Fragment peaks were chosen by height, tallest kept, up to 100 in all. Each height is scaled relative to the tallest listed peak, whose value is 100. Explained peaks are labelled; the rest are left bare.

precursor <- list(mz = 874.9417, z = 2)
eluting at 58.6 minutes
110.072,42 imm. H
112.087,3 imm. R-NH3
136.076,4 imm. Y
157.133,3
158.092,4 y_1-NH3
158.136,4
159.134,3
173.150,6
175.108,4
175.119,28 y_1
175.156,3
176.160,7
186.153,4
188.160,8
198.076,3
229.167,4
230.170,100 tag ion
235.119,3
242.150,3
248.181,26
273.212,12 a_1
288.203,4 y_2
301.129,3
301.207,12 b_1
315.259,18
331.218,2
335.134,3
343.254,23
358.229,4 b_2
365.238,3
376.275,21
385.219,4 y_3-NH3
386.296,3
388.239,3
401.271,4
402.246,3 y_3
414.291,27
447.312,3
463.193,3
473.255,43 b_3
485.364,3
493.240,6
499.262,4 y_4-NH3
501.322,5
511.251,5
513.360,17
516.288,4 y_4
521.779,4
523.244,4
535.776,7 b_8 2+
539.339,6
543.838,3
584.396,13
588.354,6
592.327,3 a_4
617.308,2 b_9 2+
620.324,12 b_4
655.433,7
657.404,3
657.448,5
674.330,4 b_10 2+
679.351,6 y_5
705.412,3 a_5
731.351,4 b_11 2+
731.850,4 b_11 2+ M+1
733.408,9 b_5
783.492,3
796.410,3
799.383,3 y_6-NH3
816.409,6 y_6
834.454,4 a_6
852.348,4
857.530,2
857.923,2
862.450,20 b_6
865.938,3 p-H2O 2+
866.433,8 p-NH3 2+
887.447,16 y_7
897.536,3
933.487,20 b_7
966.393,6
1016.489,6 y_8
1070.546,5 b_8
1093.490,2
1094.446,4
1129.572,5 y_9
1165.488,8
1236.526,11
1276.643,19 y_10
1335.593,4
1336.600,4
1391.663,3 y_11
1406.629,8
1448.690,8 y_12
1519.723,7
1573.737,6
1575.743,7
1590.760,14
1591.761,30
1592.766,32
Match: (+229.16)-AGDFLEAHYNNLR (very strong)
Taxon: Equus caballus
Observed mass: 1747.869 Da
Order taken from the database: none

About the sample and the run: This sample is of Equus caballus origin. The sample: strain: Warmblood; material: gluteus medius muscle; mixed groups: myofibrillar myopathy and control horses in one TMT10 set; extract: RIPA buffer protein extract, tryptic peptides. Protein digestion was performed with trypsin. MS used: Q Exactive HF.